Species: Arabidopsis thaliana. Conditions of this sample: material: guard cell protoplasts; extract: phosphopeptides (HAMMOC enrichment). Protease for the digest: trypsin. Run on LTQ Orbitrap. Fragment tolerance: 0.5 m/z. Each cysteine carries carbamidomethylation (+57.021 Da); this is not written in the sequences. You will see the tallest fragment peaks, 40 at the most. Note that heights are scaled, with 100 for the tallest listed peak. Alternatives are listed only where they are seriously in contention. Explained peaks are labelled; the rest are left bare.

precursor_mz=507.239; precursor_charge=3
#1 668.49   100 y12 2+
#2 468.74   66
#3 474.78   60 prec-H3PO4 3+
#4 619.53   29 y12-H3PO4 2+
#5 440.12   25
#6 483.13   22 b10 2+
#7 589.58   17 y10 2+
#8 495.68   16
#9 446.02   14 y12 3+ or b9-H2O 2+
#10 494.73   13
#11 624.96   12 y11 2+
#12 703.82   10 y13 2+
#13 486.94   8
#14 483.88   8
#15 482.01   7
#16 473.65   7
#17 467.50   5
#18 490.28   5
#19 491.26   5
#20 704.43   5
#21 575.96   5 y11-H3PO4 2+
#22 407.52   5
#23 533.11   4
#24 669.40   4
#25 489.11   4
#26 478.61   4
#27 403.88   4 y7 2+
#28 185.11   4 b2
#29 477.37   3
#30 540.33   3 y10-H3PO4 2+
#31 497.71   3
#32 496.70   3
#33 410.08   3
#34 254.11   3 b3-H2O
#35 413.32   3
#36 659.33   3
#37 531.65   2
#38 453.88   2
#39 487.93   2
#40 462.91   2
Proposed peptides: {"LASAIEEHGGS[+79.9663]GRR": "near certain"}
Mods: phosphorylation on S11; Molecular formula: C58H99N22O24P; Monoisotopic mass: 1518.6940 Da; Intensity explained: 56%